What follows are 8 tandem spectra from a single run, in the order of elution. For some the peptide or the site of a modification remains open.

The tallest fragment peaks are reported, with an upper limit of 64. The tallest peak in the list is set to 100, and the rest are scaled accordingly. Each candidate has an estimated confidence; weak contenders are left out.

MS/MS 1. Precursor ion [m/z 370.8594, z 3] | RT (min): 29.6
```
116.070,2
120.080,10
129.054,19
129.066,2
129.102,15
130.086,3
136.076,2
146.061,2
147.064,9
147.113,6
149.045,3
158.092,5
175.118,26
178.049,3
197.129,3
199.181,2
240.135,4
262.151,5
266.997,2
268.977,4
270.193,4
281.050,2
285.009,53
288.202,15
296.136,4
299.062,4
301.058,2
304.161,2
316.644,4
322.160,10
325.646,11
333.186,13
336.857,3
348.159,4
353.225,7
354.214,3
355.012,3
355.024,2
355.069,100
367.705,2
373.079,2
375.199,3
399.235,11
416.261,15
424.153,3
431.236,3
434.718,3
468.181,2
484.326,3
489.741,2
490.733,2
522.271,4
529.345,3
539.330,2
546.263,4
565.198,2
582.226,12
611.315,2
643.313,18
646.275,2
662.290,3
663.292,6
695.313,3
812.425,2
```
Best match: SAHN[+0.9840]GNLQLR, good, 95%
Intensity explained: 22%
Matched peaks: y1 at 175.118; y2 at 288.202; y3 at 416.261; y4 at 529.345; b3 at 296.136; b5 at 468.181; b6 at 582.226; b7 at 695.313; b7²⁺ at 348.159; y1-NH3 at 158.092; y2-H2O at 270.193; y3-NH3 at 399.235; b6-NH3 at 565.198; HN[+0.9840]GN internal at 424.153

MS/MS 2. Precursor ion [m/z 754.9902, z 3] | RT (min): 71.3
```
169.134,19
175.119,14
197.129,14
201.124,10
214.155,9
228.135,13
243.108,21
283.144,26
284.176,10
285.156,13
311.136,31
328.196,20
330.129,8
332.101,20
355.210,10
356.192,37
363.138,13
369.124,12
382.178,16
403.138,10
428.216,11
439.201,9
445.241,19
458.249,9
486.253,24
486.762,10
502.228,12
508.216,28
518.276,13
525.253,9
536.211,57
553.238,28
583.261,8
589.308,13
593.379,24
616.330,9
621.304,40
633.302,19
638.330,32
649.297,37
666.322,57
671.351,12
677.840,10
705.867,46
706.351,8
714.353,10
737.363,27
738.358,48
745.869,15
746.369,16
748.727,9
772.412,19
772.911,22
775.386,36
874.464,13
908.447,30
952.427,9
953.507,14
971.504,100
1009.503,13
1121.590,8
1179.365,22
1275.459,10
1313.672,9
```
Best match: C[+57.0215]GNAGSC[+57.0215]EGGNDLPVWAYAHK, firm, 99%
Intensity explained: 25%
Matched peaks: y2 at 284.176; y3 at 355.210; y4 at 518.276; y5 at 589.308; y6 at 775.386; y7 at 874.464; y8 at 971.504; y8²⁺ at 486.253; y11 at 1313.672; y13²⁺ at 714.353; b3 at 332.101; b4 at 403.138; b12 at 1179.365; b13-NH3 at 1275.459; GNA internal at 243.108

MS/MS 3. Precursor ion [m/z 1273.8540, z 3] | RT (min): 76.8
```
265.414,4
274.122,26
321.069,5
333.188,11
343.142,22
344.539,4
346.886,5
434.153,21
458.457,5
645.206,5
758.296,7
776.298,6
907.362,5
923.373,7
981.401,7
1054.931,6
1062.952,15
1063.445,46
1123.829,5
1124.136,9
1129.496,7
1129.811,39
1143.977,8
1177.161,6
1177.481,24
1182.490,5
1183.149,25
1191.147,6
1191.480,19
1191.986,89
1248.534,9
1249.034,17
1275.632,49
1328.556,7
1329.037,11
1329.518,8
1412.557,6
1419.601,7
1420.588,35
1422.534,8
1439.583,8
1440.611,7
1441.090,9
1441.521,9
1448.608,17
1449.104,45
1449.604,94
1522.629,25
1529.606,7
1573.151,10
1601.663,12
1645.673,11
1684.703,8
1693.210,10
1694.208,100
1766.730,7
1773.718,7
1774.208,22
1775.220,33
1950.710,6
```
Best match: LC[+57.0215]C[+57.0215]PSGTFGPSC[+57.0215]LPC[+57.0215]PGGTERPC[+57.0215]GGYGQ[+0.9840]C[+57.0215]EGEGTR, fair, 75%; else something unlisted, speculative, 25%
Matched peaks: y3 at 333.188; y15 at 1684.703; y16²⁺ at 907.362; y20²⁺ at 1063.445; y22²⁺ at 1191.986; y23²⁺ at 1248.534; y24²⁺ at 1328.556; y26²⁺ at 1420.588; y27²⁺ at 1449.104; y28²⁺ at 1522.629; y29²⁺ at 1573.151; y30²⁺ at 1601.663; y33²⁺ at 1773.718; b2 at 274.122; b3 at 434.153; b7 at 776.298; b8 at 923.373; y20-NH3²⁺ at 1054.931; b7-H2O at 758.296; b13-H2O at 1419.601; y23²⁺ isotope at 1249.034; y27²⁺ isotope at 1449.604; y33²⁺ isotope at 1774.208

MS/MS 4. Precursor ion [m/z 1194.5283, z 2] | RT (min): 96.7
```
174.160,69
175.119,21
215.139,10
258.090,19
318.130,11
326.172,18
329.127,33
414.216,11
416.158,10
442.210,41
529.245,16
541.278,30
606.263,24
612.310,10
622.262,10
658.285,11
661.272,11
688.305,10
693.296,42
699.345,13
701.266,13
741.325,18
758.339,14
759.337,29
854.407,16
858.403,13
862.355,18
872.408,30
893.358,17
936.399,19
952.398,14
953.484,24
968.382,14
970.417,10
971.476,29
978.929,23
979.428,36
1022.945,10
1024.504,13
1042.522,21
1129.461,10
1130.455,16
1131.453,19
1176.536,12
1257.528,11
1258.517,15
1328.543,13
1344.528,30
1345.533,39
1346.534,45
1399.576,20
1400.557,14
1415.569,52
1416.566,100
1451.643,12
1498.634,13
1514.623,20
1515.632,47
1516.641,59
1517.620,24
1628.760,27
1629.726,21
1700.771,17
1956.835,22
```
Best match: LTESPC[+57.0215]ALVASQYGW[+31.9898]SGNMER, good, 85%; else something unlisted, speculative, 15%
Intensity explained: 53%
Matched peaks: y1 at 175.119; y5 at 606.263; y6 at 693.296; y8 at 968.382; y9 at 1131.453; y11 at 1346.534; y13 at 1516.641; y14 at 1629.726; y15 at 1700.771; y17²⁺ at 979.428; y18²⁺ at 1022.945; b2 at 215.139; b6 at 688.305; b7 at 759.337; b8 at 872.408; b9 at 971.476; b10 at 1042.522; y7-H2O at 893.358; y11-H2O at 1328.543; y12-H2O at 1399.576; y12-NH3 at 1400.557; y13-H2O at 1498.634; y17-H2O²⁺ at 970.417; y20-NH3²⁺ at 1129.461; b3-H2O at 326.172; b7-H2O at 741.325; b8-H2O at 854.407; b9-H2O at 953.484; b10-H2O at 1024.504; PC[+57.0215] internal at 258.090; TES internal at 318.130; PC[+57.0215]A internal at 329.127; SPC[+57.0215]A internal at 416.158; PC[+57.0215]AL internal at 442.210; PC[+57.0215]ALV internal at 541.278

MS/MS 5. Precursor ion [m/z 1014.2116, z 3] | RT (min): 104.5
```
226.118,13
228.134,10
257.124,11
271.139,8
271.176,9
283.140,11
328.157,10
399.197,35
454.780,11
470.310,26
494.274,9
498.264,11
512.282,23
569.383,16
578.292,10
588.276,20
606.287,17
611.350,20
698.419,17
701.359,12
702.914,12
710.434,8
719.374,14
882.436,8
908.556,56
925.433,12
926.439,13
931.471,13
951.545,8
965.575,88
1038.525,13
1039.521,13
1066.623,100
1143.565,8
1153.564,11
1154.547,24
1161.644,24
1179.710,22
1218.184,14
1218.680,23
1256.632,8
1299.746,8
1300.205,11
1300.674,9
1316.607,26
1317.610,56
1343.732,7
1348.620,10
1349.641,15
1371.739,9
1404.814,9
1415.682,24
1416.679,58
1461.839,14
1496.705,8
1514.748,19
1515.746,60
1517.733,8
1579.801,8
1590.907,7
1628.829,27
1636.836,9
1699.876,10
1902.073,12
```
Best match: IGGAGSYIYEKPLTEGPQITGPIEVPVVR, firm, 99%
Intensity explained: 52%
Matched peaks: y4 at 470.310; y5 at 569.383; y6 at 698.419; y8 at 908.556; y8²⁺ at 454.780; y9 at 965.575; y10 at 1066.623; y11 at 1179.710; y13 at 1404.814; y13²⁺ at 702.914; y14 at 1461.839; y15 at 1590.907; y18 at 1902.073; y18²⁺ at 951.545; y21²⁺ at 1161.644; y22²⁺ at 1218.184; y25²⁺ at 1371.739; b3 at 228.134; b7 at 606.287; b8 at 719.374; b9 at 882.436; b15 at 1579.801; b16 at 1636.836; b18²⁺ at 931.471; b20²⁺ at 1038.525; b7-H2O at 588.276; b8-H2O at 701.359; a7 at 578.292; PQ internal at 226.118; GPQ internal at 283.140; y22²⁺ isotope at 1218.680

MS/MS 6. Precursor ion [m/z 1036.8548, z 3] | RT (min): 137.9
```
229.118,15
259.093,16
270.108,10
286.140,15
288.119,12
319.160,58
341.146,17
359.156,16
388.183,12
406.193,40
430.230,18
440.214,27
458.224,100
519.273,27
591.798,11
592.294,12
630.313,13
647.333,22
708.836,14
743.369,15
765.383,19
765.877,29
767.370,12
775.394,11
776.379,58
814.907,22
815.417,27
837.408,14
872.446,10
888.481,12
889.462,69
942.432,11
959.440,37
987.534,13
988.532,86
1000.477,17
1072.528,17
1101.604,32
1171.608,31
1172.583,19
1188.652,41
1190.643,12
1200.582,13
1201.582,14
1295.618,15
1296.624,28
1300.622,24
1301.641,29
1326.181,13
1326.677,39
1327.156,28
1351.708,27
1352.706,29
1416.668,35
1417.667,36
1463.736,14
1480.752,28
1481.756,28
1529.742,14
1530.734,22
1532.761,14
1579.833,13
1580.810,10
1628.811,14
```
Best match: VGETAPPNAYTVTDLVEYSIVIEQLSN[+0.9840]GK, firm, 99%
Intensity explained: 71%
Matched peaks: y3 at 319.160; y4 at 406.193; y5 at 519.273; y6 at 647.333; y7 at 776.379; y8 at 889.462; y9 at 988.532; y10 at 1101.604; y11 at 1188.652; y12 at 1351.708; y13 at 1480.752; y14 at 1579.833; y24²⁺ at 1326.181; b3 at 286.140; b5 at 458.224; b9 at 837.408; b10 at 1000.477; b12 at 1200.582; b13 at 1301.641; b14 at 1416.668; b15 at 1529.742; b16 at 1628.811; y4-H2O at 388.183; y6-NH3 at 630.313; y8-NH3 at 872.446; y11-NH3 at 1171.608; y13-NH3 at 1463.736; y25-H2O²⁺ at 1352.706; b5-H2O at 440.214; a5 at 430.230; DL internal at 229.118; GET-H2O internal at 270.108; GET internal at 288.119; GETA internal at 359.156; b12 isotope at 1201.582; y24²⁺ isotope at 1326.677; b14 isotope at 1417.667; y13 isotope at 1481.756; b15 isotope at 1530.734

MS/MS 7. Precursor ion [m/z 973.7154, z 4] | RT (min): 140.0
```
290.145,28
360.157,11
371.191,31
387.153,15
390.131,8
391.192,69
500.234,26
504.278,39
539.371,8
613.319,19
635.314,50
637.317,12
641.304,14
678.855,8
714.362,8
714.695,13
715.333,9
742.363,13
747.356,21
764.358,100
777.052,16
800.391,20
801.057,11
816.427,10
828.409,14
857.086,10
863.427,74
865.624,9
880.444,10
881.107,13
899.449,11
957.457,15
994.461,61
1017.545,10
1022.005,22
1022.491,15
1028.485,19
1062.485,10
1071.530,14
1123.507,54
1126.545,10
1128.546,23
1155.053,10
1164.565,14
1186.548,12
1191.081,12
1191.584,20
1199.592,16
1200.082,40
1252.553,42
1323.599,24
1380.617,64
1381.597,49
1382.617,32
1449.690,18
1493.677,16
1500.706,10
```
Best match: LQEELSQAEGTIDELKEQVDAALGAEEMVEMLTDR picked at isotope +1, fair, 80%; else LQEELSQAEGTIDELKEQ[+0.9840]VDAALGAEEMVEMLTDR, speculative, 5%
The extra dalton could be deamidation or an isotope peak.
Matched peaks (top candidate): y2 at 290.145; y3 at 391.192; y4 at 504.278; y5 at 635.314; y6 at 764.358; y7 at 863.427; y8 at 994.461; y9 at 1123.507; y10 at 1252.553; y11 at 1323.599; y12 at 1380.617; y13 at 1493.677; y13²⁺ at 747.356; b3 at 371.191; b4 at 500.234; b5 at 613.319; b7 at 828.409; b8 at 899.449; b9 at 1028.485; b11 at 1186.548; b17²⁺ at 957.457; b20²⁺ at 1128.546; b22²⁺ at 1199.592; b21-H2O²⁺ at 1155.053; b22-NH3²⁺ at 1191.081; EMV internal at 360.157; QEE internal at 387.153; EEM internal at 390.131; b22-NH3²⁺ isotope at 1191.584

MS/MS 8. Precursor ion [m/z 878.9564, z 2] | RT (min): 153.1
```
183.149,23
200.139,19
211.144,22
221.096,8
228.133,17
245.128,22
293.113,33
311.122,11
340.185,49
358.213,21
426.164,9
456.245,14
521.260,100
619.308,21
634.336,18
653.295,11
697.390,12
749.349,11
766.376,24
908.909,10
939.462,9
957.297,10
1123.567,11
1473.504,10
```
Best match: NLIDYFIPFLPLEY, firm, 99%
Intensity explained: 88%
Matched peaks: y2 at 311.122; y4 at 521.260; y5 at 634.336; b2 at 228.133; b4 at 456.245; b5 at 619.308; b6 at 766.376; b9 at 1123.567; y2-H2O at 293.113; b6-NH3 at 749.349; a2 at 200.139; IP-CO internal at 183.149; IP internal at 211.144; PF internal at 245.128; PLE internal at 340.185; FIP internal at 358.213; DYF internal at 426.164; PFLPLE internal at 697.390

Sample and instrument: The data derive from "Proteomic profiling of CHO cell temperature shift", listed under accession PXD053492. Material from Cricetulus griseus was analysed. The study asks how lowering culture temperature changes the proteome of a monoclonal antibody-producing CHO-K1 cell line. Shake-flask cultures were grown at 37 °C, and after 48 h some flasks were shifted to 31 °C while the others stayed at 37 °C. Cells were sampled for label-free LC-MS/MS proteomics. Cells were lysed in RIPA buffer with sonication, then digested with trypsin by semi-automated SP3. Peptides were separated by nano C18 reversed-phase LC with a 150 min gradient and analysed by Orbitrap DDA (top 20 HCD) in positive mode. The sample: strain: CHO-K1 (monoclonal antibody producing); material: cells; medium: SFM-II; treatment: temperature shift to 31 °C. The proteins were cleaved with trypsin. Recorded with HCD fragmentation (instrument: Orbitrap Eclipse).